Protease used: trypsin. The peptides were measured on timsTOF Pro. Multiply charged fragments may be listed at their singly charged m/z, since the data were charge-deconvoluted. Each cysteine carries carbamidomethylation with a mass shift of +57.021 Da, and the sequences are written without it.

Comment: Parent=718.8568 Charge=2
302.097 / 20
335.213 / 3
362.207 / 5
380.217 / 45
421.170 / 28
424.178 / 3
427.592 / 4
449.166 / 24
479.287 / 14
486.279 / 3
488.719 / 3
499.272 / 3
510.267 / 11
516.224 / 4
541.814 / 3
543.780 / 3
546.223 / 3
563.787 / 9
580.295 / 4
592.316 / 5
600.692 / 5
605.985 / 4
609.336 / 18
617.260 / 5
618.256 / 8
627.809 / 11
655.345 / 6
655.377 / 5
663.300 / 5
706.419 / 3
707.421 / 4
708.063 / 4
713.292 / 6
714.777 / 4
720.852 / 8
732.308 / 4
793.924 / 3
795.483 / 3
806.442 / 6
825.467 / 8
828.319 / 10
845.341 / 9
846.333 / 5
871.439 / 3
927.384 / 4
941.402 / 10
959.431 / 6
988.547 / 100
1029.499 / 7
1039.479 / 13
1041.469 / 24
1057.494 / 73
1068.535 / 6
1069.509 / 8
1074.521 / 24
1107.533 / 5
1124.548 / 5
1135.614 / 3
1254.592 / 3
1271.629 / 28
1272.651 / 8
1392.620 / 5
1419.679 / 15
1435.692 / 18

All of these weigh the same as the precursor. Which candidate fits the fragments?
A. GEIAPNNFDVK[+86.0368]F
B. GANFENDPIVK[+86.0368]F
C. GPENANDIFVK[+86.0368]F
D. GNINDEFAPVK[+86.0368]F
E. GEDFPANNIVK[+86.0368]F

GEDFPANNIVK[+86.0368]F, labeled E. Count the b and y ions that match: 4 for A, 5 for B, 4 for C, 4 for D and 12 for E.

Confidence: 90%
Annotation:
  380.217 y2
  479.287 y3
  706.419 y5
  988.547 y8
  1135.614 y9
  302.097 b3
  449.166 b4
  546.223 b5
  617.260 b6
  845.341 b8
  1057.494 b10
  1271.629 b11
  362.207 y2-H2O
  713.292 b7-H2O
  828.319 b8-NH3
  941.402 b9-NH3
  1039.479 b10-H2O
  1254.592 b11-NH3
  627.809 b11-NH3(2+)
  421.170 a4
  1029.499 a10
  510.267 internal-PANNI
  609.336 internal-PANNIV